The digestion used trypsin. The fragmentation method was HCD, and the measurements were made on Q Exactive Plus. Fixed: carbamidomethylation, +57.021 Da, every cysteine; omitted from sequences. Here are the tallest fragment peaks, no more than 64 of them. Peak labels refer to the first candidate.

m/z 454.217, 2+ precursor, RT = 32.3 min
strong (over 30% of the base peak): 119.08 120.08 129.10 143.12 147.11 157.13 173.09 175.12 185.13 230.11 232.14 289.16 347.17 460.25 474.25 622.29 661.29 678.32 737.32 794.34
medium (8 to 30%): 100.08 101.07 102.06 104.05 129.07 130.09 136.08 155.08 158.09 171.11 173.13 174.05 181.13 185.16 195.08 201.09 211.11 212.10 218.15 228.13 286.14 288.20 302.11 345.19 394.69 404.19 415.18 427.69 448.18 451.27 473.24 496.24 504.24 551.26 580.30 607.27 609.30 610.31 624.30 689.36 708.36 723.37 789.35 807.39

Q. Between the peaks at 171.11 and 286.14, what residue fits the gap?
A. Peak-to-peak difference 115.03; matches asparagine (N) with deamidation, residue mass 115.03.

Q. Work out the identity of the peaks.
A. 175.12 [y1 +R], 289.16 [y2 +N], 404.19 [y3 +D], 551.26 [y4 +F], 622.29 [y5 +A], 737.32 [y6 +N(deam)], 794.34 [y7 +G], 171.11 [b2 +IG], 286.14 [b3 +N(deam)], 504.24 [b5 +AF], 158.09 [y1-NH3], 143.12 [a2], 448.18 [int. AFDN], 120.08 [Imm-F]

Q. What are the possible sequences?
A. IGN(deam)AFDNR (0.99)

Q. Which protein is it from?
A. Mitogen-activated protein kinase (AXG93_4773s1190, A0A176WLN0), residues 72 to 79.

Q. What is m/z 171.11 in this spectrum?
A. The peak at m/z 171.11 is the ion b2, which here means the first 2 residues (IG), charge 1+.